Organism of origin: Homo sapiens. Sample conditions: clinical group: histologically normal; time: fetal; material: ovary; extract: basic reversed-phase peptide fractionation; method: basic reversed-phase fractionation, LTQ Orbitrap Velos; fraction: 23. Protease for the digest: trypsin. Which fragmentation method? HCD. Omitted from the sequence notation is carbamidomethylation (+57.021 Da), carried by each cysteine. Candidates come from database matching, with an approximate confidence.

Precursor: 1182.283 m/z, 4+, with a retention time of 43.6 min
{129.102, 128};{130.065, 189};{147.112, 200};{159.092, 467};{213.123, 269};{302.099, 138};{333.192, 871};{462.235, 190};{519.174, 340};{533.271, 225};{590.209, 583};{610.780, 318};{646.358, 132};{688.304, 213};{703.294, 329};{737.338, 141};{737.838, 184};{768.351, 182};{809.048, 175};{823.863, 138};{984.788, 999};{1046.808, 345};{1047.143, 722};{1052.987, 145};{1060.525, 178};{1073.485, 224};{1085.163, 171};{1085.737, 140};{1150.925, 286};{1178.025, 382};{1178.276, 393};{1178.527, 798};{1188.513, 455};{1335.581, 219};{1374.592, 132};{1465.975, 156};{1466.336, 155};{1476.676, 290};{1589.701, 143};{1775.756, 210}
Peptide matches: {"[Gln->pyro-Glu]-QYDEALNKQDWVDGEPTEAEKDFWELASLDCYNHLAEWK": 0.99}
Elemental formula: C212H297N51O71S; Matched intensity: 84%; Observed mass: 4725.103 Da
Peak identities: 129.102 y1-H2O, 147.112 y1, 159.092 imm(W), 302.099 internal DGE, 333.192 y2, 462.235 y3, 519.174 b4, 533.271 y4, 590.209 b5, 610.780 y9²⁺, 646.358 y5, 703.294 b6, 737.338 b12²⁺, 737.838 b12²⁺ iso1, 768.351 y12²⁺, 809.048 y19³⁺, 984.788 y24³⁺, 1046.808 y26³⁺, 1047.143 y26³⁺ iso1, 1060.525 y8, 1073.485 b9, 1085.163 y27³⁺, 1178.025 precursor-NH3⁴⁺, 1178.276 precursor-NH3⁴⁺ iso1, 1178.527 precursor-NH3⁴⁺ iso2, 1188.513 b10, 1335.581 y10, 1374.592 b11, 1476.676 y24²⁺, 1589.701 y13-NH3